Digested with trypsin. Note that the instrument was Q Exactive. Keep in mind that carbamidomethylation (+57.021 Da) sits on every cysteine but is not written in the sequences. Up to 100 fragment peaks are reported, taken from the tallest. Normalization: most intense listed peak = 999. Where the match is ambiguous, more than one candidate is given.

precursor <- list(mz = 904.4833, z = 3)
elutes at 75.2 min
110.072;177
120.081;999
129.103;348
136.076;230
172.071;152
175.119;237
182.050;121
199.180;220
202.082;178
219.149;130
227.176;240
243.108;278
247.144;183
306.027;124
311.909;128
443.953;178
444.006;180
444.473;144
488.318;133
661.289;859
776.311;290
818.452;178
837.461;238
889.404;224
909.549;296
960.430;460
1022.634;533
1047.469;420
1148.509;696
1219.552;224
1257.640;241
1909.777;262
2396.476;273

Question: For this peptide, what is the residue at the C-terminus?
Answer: Arginine, i.e. R.

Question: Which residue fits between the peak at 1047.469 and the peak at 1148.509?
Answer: Measured gap 101.040 versus residue mass 101.048: a match to threonine (T).

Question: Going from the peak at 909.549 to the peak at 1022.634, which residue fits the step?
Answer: The distance between the peaks is 113.085, which fits the residue mass of leucine or isoleucine (L/I), 113.084.

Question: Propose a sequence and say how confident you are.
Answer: VFLKNPPILILDEATSALDNENER, 99%

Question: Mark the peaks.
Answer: 120.08 [F immonium] | 175.12 [y1] | 199.18 [IL-28 internal] | 219.15 [a2] | 227.18 [IL internal] | 247.14 [b2] | 488.32 [b4] | 661.29 [y5] | 776.31 [y6] | 889.40 [y7] | 909.55 [b8] | 960.43 [y8] | 1022.63 [b9] | 1047.47 [y9] | 1148.51 [y10] | 1219.55 [y11]

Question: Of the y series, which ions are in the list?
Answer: y1, y5, y6, y7, y8, y9, y10 and y11.